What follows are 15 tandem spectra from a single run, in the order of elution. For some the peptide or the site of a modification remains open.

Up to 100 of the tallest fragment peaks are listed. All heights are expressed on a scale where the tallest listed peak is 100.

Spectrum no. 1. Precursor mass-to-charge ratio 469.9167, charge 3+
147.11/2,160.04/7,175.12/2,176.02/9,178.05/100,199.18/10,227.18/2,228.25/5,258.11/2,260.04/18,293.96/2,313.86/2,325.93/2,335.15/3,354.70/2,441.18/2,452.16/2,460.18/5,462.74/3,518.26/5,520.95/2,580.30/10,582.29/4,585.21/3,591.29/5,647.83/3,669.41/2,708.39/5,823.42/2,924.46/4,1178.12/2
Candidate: IIEQTDKPH[+57.0215]NR
Confidence in the match: 70%
Labelled peaks: [(175.12, "y1"), (580.30, "y4"), (708.39, "y5"), (354.70, "y5(2+)"), (823.42, "y6"), (924.46, "y7"), (462.74, "y7(2+)"), (591.29, "y9(2+)"), (647.83, "y10(2+)"), (227.18, "b2"), (518.26, "y8-NH3(2+)"), (582.29, "y9-H2O(2+)"), (199.18, "a2")]

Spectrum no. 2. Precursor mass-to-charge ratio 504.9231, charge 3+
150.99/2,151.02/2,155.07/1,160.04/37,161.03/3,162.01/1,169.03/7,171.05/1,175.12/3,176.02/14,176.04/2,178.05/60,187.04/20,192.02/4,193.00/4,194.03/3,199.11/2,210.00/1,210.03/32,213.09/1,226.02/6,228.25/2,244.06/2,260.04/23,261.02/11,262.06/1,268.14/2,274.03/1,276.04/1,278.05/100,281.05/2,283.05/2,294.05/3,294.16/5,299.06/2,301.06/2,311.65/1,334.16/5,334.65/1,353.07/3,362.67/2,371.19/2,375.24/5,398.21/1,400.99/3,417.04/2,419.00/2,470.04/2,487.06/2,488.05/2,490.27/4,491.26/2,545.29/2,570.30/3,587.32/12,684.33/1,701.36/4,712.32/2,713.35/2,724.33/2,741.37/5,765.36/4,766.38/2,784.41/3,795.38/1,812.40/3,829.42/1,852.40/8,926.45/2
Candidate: QRVE[+57.0215]NGANPDLSR
Confidence in the match: 20%
Runners-up: [+57.0215]-QRVENGANPDLSR, probability 15%
The peaks do not settle the modification site.
Labelled peaks (first sequence): [(175.12, "y1"), (375.24, "y3"), (490.27, "y4"), (587.32, "y5"), (294.16, "y5(2+)"), (701.36, "y6"), (829.42, "y8"), (570.30, "b4"), (684.33, "b5"), (741.37, "b6"), (371.19, "b6(2+)"), (812.40, "b7"), (926.45, "b8"), (268.14, "b2-NH3"), (334.16, "b5-NH3(2+)"), (724.33, "b6-NH3"), (362.67, "b6-NH3(2+)"), (795.38, "b7-NH3"), (784.41, "a7")]

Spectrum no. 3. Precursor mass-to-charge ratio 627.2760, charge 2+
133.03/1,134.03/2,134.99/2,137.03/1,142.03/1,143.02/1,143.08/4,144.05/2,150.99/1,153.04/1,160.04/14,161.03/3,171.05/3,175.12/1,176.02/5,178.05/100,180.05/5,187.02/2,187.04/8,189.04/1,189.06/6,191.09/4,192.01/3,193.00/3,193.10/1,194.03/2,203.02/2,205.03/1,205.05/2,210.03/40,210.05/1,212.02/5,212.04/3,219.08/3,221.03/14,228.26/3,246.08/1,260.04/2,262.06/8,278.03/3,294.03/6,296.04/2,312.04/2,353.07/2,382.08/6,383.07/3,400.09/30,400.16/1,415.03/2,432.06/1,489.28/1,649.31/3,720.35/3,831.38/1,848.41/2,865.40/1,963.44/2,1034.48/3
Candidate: SMADQAC[+57.0215]GSGLR via the M+1 peak
Confidence in the match: 90%
Stretches of unproven order: S1-M2, G8-L11
Labelled peaks: [(175.12, "y1"), (489.28, "y5"), (649.31, "y6"), (720.35, "y7"), (848.41, "y8"), (963.44, "y9"), (1034.48, "y10"), (219.08, "b2"), (831.38, "y8-NH3"), (191.09, "a2")]

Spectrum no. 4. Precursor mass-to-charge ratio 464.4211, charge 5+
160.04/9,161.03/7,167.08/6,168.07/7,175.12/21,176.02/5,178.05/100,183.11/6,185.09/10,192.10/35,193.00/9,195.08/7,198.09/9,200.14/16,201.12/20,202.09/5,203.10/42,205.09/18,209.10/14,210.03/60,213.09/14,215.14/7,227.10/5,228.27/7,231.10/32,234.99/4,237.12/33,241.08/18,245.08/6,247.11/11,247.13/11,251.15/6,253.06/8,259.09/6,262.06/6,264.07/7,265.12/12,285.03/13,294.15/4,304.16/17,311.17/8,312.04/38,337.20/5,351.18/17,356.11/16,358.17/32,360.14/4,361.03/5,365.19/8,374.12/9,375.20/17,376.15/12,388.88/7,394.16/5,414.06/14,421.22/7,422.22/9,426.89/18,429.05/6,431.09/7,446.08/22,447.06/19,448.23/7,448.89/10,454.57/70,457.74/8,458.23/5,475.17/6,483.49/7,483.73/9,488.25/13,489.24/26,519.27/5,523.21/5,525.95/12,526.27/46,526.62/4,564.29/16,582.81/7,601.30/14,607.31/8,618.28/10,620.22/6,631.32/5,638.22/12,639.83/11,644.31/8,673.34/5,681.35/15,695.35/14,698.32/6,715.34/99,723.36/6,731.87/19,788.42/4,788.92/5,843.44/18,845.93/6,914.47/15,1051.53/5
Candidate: YTEEDIM[+15.9949]NNLYAKPENAER via the M+2 peak
Confidence in the match: 85%
Stretches of unproven order: Y1-T2, D5-Y11
Labelled peaks: [(175.12, "y1"), (304.16, "y2"), (375.20, "y3"), (489.24, "y4"), (618.28, "y5"), (715.34, "y6"), (358.17, "y6(2+)"), (843.44, "y7"), (422.22, "y7(2+)"), (914.47, "y8"), (457.74, "y8(2+)"), (265.12, "b2"), (394.16, "b3"), (523.21, "b4"), (698.32, "y6-NH3"), (247.11, "b2-H2O"), (376.15, "b3-H2O"), (620.22, "b5-H2O"), (237.12, "a2"), (356.11, "int(EED-H2O)"), (360.14, "int(TEE)"), (374.12, "int(EED)"), (475.17, "int(TEED)")]

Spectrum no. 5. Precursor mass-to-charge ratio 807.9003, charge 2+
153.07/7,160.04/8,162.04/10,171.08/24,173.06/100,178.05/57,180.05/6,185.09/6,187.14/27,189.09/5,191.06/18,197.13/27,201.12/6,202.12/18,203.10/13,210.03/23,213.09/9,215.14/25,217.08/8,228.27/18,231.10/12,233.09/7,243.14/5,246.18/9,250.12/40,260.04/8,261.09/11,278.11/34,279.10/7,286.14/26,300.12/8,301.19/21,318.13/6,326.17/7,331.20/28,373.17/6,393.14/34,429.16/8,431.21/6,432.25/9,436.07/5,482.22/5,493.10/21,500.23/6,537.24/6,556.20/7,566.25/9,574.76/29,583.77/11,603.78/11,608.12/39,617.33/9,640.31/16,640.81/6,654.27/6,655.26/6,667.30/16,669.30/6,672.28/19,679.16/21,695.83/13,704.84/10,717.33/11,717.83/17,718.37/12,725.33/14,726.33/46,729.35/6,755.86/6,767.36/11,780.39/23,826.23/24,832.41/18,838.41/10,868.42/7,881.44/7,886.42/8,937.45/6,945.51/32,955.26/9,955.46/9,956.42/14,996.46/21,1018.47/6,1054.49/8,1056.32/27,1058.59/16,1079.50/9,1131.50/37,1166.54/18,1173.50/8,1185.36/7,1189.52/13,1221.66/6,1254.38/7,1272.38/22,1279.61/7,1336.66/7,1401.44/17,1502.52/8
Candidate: NYDYIINTGQTPSK via the M+1 peak
Confidence in the match: 99%
Stretches of unproven order: N1-Y2, P12-K14
Labelled peaks: [(331.20, "y3"), (432.25, "y4"), (617.33, "y6"), (718.37, "y7"), (832.41, "y8"), (945.51, "y9"), (1058.59, "y10"), (1221.66, "y11"), (1336.66, "y12"), (278.11, "b2"), (393.14, "b3"), (556.20, "b4"), (669.30, "b5"), (1054.49, "b9"), (261.09, "b2-NH3"), (250.12, "a2")]

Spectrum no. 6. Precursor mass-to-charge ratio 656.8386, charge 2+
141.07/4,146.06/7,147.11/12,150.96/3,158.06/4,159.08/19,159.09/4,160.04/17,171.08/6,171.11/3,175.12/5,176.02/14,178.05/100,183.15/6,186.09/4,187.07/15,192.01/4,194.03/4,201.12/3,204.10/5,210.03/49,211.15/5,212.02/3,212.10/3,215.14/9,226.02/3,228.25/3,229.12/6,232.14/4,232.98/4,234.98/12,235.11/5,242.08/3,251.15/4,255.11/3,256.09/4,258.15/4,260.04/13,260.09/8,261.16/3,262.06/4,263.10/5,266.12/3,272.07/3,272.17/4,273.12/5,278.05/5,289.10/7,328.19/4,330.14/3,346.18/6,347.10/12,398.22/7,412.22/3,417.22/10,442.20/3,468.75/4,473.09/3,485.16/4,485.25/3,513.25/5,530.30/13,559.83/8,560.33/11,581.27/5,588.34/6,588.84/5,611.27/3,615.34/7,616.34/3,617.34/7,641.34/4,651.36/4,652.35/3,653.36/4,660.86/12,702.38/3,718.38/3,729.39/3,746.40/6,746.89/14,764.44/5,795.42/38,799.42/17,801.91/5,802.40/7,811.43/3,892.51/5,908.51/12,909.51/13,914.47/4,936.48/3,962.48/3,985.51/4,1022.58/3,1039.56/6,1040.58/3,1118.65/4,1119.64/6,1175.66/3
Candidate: DFLHPSPIEEK via the M+1 peak
Confidence in the match: 60%
Labelled peaks: [(147.11, "y1"), (615.34, "y5"), (702.38, "y6"), (799.42, "y7"), (936.48, "y8"), (468.75, "y8(2+)"), (263.10, "b2"), (513.25, "b4"), (258.15, "y2-H2O"), (235.11, "a2")]

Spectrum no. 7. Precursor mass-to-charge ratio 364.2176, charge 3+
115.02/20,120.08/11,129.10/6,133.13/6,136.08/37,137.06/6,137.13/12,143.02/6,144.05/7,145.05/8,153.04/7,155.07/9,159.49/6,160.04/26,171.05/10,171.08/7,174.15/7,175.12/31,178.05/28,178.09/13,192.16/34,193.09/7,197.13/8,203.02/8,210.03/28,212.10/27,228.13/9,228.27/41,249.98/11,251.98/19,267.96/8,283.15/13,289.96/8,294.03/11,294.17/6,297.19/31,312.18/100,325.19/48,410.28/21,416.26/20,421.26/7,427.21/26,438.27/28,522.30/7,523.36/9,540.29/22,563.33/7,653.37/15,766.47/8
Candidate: PGGLLLIDHR
Confidence in the match: 99%
Error: +1.4 ppm
Stretches of unproven order: P1-G3
Labelled peaks: [(175.12, "y1"), (312.18, "y2"), (427.21, "y3"), (540.29, "y4"), (653.37, "y5"), (766.47, "y6"), (212.10, "b3"), (325.19, "b4"), (438.27, "b5"), (294.17, "y2-H2O"), (297.19, "a4"), (410.28, "a5"), (228.13, "int(GGL)")]

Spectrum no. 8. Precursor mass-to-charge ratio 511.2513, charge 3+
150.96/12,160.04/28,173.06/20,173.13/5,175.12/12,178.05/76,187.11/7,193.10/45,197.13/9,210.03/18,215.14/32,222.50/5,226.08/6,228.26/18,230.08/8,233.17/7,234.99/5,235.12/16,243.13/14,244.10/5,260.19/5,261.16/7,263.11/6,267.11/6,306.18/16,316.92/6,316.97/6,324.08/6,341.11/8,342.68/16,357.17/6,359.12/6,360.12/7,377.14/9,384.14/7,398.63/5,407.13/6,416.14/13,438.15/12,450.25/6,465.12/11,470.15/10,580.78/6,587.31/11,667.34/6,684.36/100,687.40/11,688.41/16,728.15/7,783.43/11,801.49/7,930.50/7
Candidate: IEENDFVPHFQR via the M+1 peak
Confidence in the match: 98%
Stretches of unproven order: I1-E2, E3-D5, F10-Q11
Labelled peaks: [(175.12, "y1"), (450.25, "y3"), (587.31, "y4"), (684.36, "y5"), (342.68, "y5(2+)"), (783.43, "y6"), (930.50, "y7"), (243.13, "b2"), (667.34, "y5-NH3"), (215.14, "a2"), (359.12, "int(END)")]

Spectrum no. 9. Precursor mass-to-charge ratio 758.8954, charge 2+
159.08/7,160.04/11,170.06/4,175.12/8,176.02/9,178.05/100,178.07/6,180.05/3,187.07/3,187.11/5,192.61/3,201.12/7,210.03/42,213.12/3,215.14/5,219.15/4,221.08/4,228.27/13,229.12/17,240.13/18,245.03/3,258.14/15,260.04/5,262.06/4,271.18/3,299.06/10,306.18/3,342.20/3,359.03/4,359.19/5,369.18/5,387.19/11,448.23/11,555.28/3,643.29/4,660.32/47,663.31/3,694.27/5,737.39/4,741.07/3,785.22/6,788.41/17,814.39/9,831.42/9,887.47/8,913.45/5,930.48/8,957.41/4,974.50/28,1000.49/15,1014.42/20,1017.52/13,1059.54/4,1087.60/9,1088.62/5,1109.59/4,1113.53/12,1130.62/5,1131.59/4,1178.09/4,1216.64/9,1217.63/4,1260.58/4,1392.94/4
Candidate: GTVELSVK[+43.0058]PDC[+57.0215]IR
Confidence in the match: 90%
Error: +3.1 ppm
Stretches of unproven order: G1-T2, P9-D10, C11-I12
Labelled peaks: [(175.12, "y1"), (448.23, "y3"), (660.32, "y5"), (831.42, "y6"), (930.48, "y7"), (1017.52, "y8"), (1130.62, "y9"), (159.08, "b2"), (258.14, "b3"), (387.19, "b4"), (271.18, "y2-NH3"), (643.29, "y5-NH3"), (814.39, "y6-NH3"), (913.45, "y7-NH3"), (1000.49, "y8-NH3"), (240.13, "b3-H2O"), (369.18, "b4-H2O"), (359.19, "a4"), (342.20, "int(VEL)")]

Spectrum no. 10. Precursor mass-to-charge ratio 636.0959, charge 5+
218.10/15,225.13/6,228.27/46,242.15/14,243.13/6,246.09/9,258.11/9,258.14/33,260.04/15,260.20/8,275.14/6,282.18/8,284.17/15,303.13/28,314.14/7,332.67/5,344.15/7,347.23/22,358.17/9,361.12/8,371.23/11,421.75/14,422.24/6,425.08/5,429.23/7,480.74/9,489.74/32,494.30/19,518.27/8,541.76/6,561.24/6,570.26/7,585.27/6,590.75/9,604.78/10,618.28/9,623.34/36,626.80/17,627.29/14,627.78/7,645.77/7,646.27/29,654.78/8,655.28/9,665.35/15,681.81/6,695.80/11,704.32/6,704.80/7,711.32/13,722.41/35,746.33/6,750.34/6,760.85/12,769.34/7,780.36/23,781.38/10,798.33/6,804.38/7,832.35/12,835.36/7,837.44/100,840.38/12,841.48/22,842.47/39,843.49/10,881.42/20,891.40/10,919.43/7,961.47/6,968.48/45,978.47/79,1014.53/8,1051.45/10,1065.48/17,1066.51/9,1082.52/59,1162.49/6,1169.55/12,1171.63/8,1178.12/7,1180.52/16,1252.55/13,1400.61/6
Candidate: SAVIQESGSTTHHEVDVFGGC[+57.0215]PTDFSFHK
Confidence in the match: 90%
Error: +4.0 ppm
Stretches of unproven order: S1-V3, Q5-F18, G19-C21, S26-F27, H28-K29
Labelled peaks: [(284.17, "y2"), (518.27, "y4"), (665.35, "y5"), (780.36, "y6"), (881.42, "y7"), (978.47, "y8"), (489.74, "y8(2+)"), (1252.55, "y11"), (258.14, "b3"), (371.23, "b4"), (480.74, "y8-H2O(2+)"), (561.24, "y9-NH3(2+)"), (314.14, "int(PTD)")]

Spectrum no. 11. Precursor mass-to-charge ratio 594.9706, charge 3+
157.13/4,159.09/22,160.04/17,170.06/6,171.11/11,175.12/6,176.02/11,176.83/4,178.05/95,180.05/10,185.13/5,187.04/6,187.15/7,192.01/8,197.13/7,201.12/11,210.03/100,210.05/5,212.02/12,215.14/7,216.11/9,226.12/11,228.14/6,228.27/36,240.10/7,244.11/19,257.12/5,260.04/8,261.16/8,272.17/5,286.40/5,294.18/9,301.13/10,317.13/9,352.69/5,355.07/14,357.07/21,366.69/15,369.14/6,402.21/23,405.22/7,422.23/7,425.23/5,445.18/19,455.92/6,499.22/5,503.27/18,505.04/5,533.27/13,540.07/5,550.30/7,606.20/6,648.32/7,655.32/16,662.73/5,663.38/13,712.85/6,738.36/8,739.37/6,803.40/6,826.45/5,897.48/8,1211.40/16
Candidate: HYSGPLTEAYIQQFK via the M+1 peak
Confidence in the match: 99%
Stretches of unproven order: H1-Y2, S3-G4, P5-L6, T7-E8, F14-K15
Labelled peaks: [(294.18, "y2"), (422.23, "y3"), (550.30, "y4"), (663.38, "y5"), (826.45, "y6"), (897.48, "y7"), (301.13, "b2"), (445.18, "b4"), (655.32, "b6"), (405.22, "y3-NH3"), (533.27, "y4-NH3"), (738.36, "b7-H2O")]

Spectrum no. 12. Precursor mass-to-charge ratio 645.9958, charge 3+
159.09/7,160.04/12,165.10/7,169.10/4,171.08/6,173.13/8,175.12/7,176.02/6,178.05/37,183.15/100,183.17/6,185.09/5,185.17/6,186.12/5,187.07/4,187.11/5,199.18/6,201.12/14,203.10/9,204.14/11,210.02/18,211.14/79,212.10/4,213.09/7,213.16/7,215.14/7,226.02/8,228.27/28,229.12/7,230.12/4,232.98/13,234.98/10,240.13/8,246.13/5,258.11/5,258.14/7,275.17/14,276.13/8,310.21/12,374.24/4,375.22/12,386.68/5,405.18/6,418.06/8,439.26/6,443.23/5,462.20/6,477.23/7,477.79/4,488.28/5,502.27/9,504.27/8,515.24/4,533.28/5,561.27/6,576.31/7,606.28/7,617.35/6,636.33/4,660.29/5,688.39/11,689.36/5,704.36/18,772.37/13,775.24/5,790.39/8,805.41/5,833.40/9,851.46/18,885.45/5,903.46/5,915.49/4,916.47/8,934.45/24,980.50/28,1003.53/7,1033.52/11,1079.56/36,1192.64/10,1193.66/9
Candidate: no peptide assigned

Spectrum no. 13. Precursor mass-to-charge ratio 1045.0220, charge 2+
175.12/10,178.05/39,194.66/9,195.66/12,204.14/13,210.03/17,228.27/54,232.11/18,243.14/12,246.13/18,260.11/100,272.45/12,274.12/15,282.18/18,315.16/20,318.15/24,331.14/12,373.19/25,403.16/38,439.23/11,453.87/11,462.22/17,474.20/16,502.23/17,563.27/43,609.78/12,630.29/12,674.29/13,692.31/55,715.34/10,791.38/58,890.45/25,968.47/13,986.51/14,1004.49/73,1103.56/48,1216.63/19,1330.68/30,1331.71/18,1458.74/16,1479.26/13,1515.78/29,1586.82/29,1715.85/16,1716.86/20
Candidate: VC[+57.0215]LEAGQNLVNVVETEEGK via the M+1 peak
Confidence in the match: 99%
Stretches of unproven order: V1-C2, G18-K19
Labelled peaks: [(204.14, "y2"), (462.22, "y4"), (563.27, "y5"), (692.31, "y6"), (791.38, "y7"), (890.45, "y8"), (1004.49, "y9"), (1103.56, "y10"), (1216.63, "y11"), (1330.68, "y12"), (1458.74, "y13"), (1515.78, "y14"), (1586.82, "y15"), (1715.85, "y16"), (260.11, "b2"), (373.19, "b3"), (502.23, "b4"), (630.29, "b6"), (315.16, "y3-H2O"), (674.29, "y6-H2O"), (232.11, "a2"), (246.13, "int(C[+57.0215]L-CO)"), (274.12, "int(C[+57.0215]L)"), (403.16, "int(C[+57.0215]LE)"), (474.20, "int(C[+57.0215]LEA)"), (1716.86, "y16 iso1")]

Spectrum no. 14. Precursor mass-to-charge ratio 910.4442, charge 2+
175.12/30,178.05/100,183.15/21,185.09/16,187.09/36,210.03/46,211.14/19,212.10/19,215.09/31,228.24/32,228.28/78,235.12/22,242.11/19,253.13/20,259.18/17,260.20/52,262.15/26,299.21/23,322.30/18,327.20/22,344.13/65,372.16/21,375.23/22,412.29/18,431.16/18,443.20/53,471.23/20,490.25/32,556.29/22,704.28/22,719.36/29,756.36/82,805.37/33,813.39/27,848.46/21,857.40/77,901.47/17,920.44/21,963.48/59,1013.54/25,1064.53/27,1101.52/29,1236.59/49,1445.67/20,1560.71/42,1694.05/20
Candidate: M[+15.9949]IE[-18.0106]VIGDTPFTQDDLK
Confidence in the match: 85%
Error: +1.6 ppm
Stretches of unproven order: M1-E3, G6-D7, P9-F10, T11-Q12, L15-K16
Labelled peaks: [(260.20, "y2"), (375.23, "y3"), (490.25, "y4"), (719.36, "y6"), (963.48, "y8"), (1064.53, "y9"), (1236.59, "y11"), (372.16, "b3"), (471.23, "b4"), (756.36, "b7"), (1101.52, "b10"), (1445.67, "b13"), (1560.71, "b14")]

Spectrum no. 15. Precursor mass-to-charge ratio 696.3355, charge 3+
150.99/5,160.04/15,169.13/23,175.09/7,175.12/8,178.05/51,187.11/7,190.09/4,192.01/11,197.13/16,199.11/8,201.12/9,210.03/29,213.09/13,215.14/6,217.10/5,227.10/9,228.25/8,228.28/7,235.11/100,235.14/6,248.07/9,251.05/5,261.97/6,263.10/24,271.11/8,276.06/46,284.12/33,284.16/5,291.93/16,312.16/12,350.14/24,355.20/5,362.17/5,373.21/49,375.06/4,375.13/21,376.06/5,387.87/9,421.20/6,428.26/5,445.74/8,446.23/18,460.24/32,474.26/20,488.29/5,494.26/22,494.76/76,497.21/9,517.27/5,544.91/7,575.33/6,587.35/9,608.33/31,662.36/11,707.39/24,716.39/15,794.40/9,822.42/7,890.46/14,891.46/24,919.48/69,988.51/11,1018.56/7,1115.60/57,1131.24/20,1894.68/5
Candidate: DC[+57.0215]VFSFDVPVPDVPAHGAR via the M+2 peak
Confidence in the match: 90%
Stretches of unproven order: D1-C2, F4-V8, P9-V10, P14-A18
Labelled peaks: [(175.12, "y1"), (608.33, "y6"), (707.39, "y7"), (822.42, "y8"), (919.48, "y9"), (460.24, "y9(2+)"), (1115.60, "y11"), (276.06, "b2"), (375.13, "b3"), (248.07, "a2"), (312.16, "int(DVP)"), (350.14, "int(SFD)"), (362.17, "int(FDV)"), (497.21, "int(FSFD)")]

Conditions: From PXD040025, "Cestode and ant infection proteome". The sample derives from Temnothorax nylanderi. The peptides result from digestion with trypsin. Fragment spectra were generated by HCD and measured on Q Exactive HF.